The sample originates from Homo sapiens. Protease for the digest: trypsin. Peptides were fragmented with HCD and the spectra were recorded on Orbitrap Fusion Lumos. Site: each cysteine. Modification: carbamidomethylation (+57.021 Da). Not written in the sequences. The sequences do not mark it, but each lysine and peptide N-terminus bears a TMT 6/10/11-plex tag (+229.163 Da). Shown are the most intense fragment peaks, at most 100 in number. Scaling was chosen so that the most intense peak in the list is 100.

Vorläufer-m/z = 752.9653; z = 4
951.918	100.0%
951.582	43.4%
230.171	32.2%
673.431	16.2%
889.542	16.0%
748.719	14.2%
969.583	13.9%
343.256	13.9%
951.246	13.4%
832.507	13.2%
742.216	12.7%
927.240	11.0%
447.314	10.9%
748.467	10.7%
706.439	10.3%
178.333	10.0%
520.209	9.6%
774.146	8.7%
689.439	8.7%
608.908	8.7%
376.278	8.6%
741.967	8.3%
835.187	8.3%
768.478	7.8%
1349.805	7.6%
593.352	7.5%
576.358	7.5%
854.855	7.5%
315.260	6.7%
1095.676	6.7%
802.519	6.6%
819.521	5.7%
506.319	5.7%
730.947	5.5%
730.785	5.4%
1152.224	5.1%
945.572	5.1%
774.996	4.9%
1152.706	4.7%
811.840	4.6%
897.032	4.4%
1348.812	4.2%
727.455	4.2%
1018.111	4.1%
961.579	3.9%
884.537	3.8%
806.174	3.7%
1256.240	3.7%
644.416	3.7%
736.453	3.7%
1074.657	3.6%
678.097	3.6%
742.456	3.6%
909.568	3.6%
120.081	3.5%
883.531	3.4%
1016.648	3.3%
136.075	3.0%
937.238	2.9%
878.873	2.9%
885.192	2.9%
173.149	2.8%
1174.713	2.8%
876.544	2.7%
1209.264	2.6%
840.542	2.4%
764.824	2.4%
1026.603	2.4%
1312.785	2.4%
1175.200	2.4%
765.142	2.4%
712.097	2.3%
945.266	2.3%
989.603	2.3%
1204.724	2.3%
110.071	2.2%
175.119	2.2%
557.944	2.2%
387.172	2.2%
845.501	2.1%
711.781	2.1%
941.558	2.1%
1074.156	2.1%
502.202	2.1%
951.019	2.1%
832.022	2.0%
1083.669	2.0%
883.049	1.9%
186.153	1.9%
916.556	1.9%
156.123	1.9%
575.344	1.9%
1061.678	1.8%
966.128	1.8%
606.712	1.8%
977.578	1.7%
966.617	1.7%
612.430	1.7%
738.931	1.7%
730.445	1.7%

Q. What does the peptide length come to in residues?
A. Residue count: 19.

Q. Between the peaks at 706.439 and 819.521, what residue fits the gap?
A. A difference of 113.082 is observed; it matches leucine or isoleucine (L/I), residue mass 113.084.

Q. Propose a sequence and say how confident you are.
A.
1. LYSILGTTLKDEGKLLEAK 99%

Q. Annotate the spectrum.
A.
y1	376.278
y2	447.314
y3	576.358
y4	689.439
y5	802.519
y7^2	608.908
y8^2	673.431
y9^2	730.947
y10^2	909.568
y10^3	606.712
y11^2	966.128
y11^3	644.416
y12^2	1016.648
y12^3	678.097
y13^3	711.781
y14^2	1095.676
y14^3	730.785
y15^2	1152.224
y15^3	768.478
y16^3	806.174
y17^3	835.187
y18^3	889.542
b1	343.256
b2	506.319
b3	593.352
b4	706.439
b5	819.521
b6	876.544
b10^2	774.996
b11^2	832.507
b12^2	897.032
b14^3	736.453
b15^3	774.146
b16^3	811.840
b17^3	854.855
b3-H2O	575.344
a1	315.260
precursor-H2O^4	748.467
precursor-NH3^4	748.719
imm(Y)	136.075
tag ion	230.171